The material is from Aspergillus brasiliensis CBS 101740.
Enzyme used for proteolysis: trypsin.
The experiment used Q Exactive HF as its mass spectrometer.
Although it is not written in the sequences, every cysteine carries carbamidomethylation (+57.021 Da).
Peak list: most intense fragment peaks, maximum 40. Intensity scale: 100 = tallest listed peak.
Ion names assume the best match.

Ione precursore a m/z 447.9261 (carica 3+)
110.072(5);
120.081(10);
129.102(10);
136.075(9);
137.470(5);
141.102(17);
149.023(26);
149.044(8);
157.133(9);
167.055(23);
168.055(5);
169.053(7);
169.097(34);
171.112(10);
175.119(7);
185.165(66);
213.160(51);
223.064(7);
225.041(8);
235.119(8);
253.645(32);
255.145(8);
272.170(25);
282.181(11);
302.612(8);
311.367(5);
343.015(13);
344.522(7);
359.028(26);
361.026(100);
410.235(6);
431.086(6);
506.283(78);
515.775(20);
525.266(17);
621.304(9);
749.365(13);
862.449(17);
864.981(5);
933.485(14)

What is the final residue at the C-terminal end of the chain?
It is arginine (R).

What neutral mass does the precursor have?
A neutral mass of 1340.756 Da follows from (m/z − 1.00728) × 3.

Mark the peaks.
175.119,y1 +R
272.170,y2 +P
506.283,y4 +PH
253.645,y4 2+
621.304,y5 +D
749.365,y6 +Q
862.449,y7 +L
933.485,y8 +A
515.775,y9 2+ +P
213.160,b2 +LV
255.145,y2-NH3
185.165,a2
141.102,PA-CO internal
169.097,PA internal
235.119,PH internal
282.181,PAL internal
525.266,PALQD internal
110.072,imm(H)

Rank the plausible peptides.
LVVPALQDPHPR
Match confidence: 99%

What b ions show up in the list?
b2.

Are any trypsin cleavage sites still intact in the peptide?
No, none.

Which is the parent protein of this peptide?
Importin N-terminal domain-containing protein (ASPBRDRAFT_56481, A0A1L9UGB0), residues 415 to 426.